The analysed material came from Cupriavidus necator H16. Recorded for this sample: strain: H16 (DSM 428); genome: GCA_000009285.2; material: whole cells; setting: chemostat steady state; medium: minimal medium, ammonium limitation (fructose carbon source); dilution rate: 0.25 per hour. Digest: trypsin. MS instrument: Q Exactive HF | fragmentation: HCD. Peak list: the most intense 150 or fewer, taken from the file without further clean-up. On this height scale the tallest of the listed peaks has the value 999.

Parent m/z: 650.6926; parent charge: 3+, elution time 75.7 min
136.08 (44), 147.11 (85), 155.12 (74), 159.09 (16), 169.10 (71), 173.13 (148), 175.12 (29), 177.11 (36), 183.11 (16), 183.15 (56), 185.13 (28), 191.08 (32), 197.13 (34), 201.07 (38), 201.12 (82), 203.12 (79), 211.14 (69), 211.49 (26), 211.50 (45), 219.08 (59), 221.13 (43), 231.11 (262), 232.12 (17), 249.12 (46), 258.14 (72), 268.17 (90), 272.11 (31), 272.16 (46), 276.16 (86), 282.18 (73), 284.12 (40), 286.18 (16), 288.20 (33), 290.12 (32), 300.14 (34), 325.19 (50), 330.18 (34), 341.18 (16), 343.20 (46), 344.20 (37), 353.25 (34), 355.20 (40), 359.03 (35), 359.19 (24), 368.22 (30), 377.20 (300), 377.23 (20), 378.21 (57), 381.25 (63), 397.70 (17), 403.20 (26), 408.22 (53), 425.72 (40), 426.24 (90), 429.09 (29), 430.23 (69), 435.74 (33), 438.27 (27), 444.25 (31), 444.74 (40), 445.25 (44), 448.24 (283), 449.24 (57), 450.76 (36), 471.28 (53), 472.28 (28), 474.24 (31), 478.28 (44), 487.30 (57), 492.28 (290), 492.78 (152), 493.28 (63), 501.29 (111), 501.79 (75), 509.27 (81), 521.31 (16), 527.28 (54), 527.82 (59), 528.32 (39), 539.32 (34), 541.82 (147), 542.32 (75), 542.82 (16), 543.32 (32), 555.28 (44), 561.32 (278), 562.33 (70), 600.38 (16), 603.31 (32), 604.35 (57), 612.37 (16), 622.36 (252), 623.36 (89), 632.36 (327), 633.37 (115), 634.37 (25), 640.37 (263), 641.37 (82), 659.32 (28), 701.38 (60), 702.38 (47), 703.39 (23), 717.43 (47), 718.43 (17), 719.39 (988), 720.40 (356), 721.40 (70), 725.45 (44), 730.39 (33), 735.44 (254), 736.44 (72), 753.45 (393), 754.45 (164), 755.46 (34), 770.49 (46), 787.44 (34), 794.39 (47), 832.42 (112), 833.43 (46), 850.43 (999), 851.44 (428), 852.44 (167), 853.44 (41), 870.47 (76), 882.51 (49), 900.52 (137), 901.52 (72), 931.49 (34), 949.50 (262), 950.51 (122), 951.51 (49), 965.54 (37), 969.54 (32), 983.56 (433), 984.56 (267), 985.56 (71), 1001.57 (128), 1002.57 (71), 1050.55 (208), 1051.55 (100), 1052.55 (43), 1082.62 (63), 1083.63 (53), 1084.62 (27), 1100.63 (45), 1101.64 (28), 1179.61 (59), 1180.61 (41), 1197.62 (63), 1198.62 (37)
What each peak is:
m/z 147.11: y(1) +K
m/z 276.16: y(2) +E
m/z 377.20: y(3) +T
m/z 448.24: y(4) +A
m/z 561.32: y(5) +L
m/z 632.36: y(6) +A
m/z 719.39: y(7) +S
m/z 850.43: y(8) +M
m/z 425.72: y(8)^2+
m/z 949.50: y(9) +V
m/z 1050.55: y(10) +T
m/z 1197.62: y(11) +F
m/z 870.47: y(17)^2+
m/z 211.14: b(2) +LP
m/z 282.18: b(3) +A
m/z 381.25: b(4) +V
m/z 438.27: b(5) +G
m/z 539.32: b(6) +T
m/z 640.37: b(7) +T
m/z 753.45: b(8) +I
m/z 900.52: b(9) +F
m/z 1001.57: b(10) +T
m/z 1100.63: b(11) +V
m/z 258.14: y(2)-H2O
m/z 359.19: y(3)-H2O
m/z 430.23: y(4)-H2O
m/z 272.16: y(5)-H2O^2+
m/z 701.38: y(7)-H2O
m/z 832.42: y(8)-H2O
m/z 931.49: y(9)-H2O
m/z 1179.61: y(11)-H2O
m/z 521.31: b(6)-H2O
m/z 622.36: b(7)-H2O
m/z 735.44: b(8)-H2O
m/z 882.51: b(9)-H2O
m/z 983.56: b(10)-H2O
m/z 1082.62: b(11)-H2O
m/z 183.15: a(2)
m/z 353.25: a(4)
m/z 612.37: a(7)
m/z 725.45: a(8)
m/z 169.10: int PA
m/z 173.13: int TV-CO
m/z 183.11: int TV-H2O
m/z 185.13: int AL
m/z 191.08: int MS-CO
m/z 201.07: int MS-H2O
m/z 201.12: int TV
m/z 219.08: int MS
m/z 221.13: int FT-CO
m/z 231.11: int FT-H2O
m/z 249.12: int FT
m/z 268.17: int PAV
m/z 272.11: int MSA-H2O
m/z 286.18: int LAT
m/z 290.12: int MSA
m/z 325.19: int PAVG
m/z 343.20: int SALA
m/z 403.20: int MSAL
m/z 426.24: int PAVGT
m/z 527.28: int PAVGTT
m/z 232.12: int FT-H2O M+1
m/z 378.21: y(3) M+1
m/z 449.24: y(4) M+1
m/z 562.33: y(5) M+1
m/z 623.36: b(7)-H2O M+1
m/z 633.37: y(6) M+1
m/z 634.37: y(6) M+2
m/z 641.37: b(7) M+1
m/z 702.38: y(7)-H2O M+1
m/z 703.39: y(7)-H2O M+2
m/z 720.40: y(7) M+1
m/z 721.40: y(7) M+2
m/z 736.44: b(8)-H2O M+1
m/z 754.45: b(8) M+1
m/z 755.46: b(8) M+2
m/z 833.43: y(8)-H2O M+1
m/z 851.44: y(8) M+1
m/z 852.44: y(8) M+2
m/z 853.44: y(8) M+3
m/z 901.52: b(9) M+1
m/z 950.51: y(9) M+1
m/z 951.51: y(9) M+2
m/z 984.56: b(10)-H2O M+1
m/z 985.56: b(10)-H2O M+2
m/z 1002.57: b(10) M+1
m/z 1051.55: y(10) M+1
m/z 1052.55: y(10) M+2
m/z 1083.63: b(11)-H2O M+1
m/z 1101.64: b(11) M+1
m/z 1180.61: y(11)-H2O M+1
m/z 1198.62: y(11) M+1
Assignment: LPAVGTTIFTVMSALATEK (firm)
PTMs: none; Calculated mass: 1949.0544 Da; Precursor mass error: +0.8 ppm; Intensity explained: 80%; Protein match: Aspartate/tyrosine/aromatic aminotransferase (H16_A1104, Q0KCM6); Position in protein: 20-38; Observed mass: 1949.056 Da; Order not shown by the fragments: L1-P2